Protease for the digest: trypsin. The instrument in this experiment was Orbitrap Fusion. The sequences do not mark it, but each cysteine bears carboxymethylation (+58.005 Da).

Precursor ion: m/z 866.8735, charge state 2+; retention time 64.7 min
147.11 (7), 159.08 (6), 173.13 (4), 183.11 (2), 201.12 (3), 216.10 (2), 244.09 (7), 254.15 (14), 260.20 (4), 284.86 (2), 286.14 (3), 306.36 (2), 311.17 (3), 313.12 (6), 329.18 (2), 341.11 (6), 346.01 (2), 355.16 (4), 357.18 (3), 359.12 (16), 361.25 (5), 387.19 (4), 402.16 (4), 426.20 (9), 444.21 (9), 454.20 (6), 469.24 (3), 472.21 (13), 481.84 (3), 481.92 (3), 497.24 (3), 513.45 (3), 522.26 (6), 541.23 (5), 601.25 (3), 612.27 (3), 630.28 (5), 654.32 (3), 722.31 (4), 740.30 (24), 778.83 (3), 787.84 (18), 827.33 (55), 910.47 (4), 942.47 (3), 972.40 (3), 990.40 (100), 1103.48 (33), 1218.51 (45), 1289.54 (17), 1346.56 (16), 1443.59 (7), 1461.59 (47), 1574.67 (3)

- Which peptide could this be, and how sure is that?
  ASLN[+0.9840]GADIYSGCCTLK (confident, 99%)

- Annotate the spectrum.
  [(990.40, "y8"), (827.33, "y7"), (1461.59, "y13"), (1218.51, "y10"), (1103.48, "y9"), (740.30, "y6"), (787.84, "y14++"), (1289.54, "y11"), (1346.56, "y12"), (359.12, "N[+0.9840]GAD internal"), (254.15, "b3-H2O"), (426.20, "b5-H2O"), (444.21, "b5"), (147.11, "y1"), (244.09, "N[+0.9840]GA internal"), (1443.59, "y13-H2O"), (522.26, "y4"), (159.08, "b2"), (361.25, "y3"), (630.28, "b7"), (173.13, "SL-CO internal"), (260.20, "y2"), (387.19, "b4"), (497.24, "b6-H2O"), (1574.67, "y14"), (612.27, "b7-H2O"), (286.14, "LN[+0.9840]G internal"), (201.12, "SL internal"), (601.25, "y10-NH3++"), (357.18, "LN[+0.9840]GA internal"), (183.11, "SL-H2O internal")]